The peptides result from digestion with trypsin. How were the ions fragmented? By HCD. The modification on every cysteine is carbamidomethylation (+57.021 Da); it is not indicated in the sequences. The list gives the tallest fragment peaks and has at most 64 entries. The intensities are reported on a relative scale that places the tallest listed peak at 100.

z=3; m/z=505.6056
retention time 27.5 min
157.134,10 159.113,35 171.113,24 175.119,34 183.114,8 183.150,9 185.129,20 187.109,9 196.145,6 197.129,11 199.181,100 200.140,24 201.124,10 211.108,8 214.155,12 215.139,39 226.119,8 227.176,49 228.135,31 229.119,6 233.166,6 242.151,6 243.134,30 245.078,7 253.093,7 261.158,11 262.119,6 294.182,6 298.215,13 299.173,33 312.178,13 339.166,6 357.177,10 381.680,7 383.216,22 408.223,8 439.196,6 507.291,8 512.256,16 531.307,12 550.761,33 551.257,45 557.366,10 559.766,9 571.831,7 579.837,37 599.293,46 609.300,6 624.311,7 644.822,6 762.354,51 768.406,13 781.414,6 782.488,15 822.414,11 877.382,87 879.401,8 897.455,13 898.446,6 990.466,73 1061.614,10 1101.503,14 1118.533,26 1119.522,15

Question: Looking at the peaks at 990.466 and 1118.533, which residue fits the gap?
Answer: The separation is 128.067, consistent with glutamine (Q) at residue mass 128.059.

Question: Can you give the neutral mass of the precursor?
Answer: Take the m/z, subtract 1.00728, multiply what remains by 3, and you get 1513.795 Da.

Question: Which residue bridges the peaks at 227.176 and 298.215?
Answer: A residue mass of 71.037, that of alanine (A), matches the observed gap of 71.039.

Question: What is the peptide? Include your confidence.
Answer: {"ILAVQLDYSEAHR": "99%"}

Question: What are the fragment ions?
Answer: [(157.134, "int. LA-CO"), (171.113, "int. AV"), (175.119, "y1"), (185.129, "int. LA"), (199.181, "a2"), (200.140, "int. VQ-CO"), (201.124, "int. LD-CO"), (214.155, "int. QL-CO"), (227.176, "b2"), (228.135, "int. VQ"), (229.119, "int. LD"), (242.151, "int. QL"), (298.215, "b3"), (299.173, "int. AVQ"), (312.178, "y2"), (381.680, "y6(2+)"), (383.216, "y3"), (439.196, "y7(2+)"), (512.256, "y4"), (550.761, "y9-H2O(2+)"), (551.257, "y9-NH3(2+)"), (559.766, "y9(2+)"), (599.293, "y5"), (609.300, "y10(2+)"), (644.822, "y11(2+)"), (762.354, "y6"), (877.382, "y7"), (990.466, "y8"), (1101.503, "y9-NH3"), (1118.533, "y9")]
Probable second peptide in the scan: IENFVFNK (2+), giving b2 243.134, y2 261.158, b3 357.177, y3 408.223, y4 507.291, y6 768.406, y7 897.455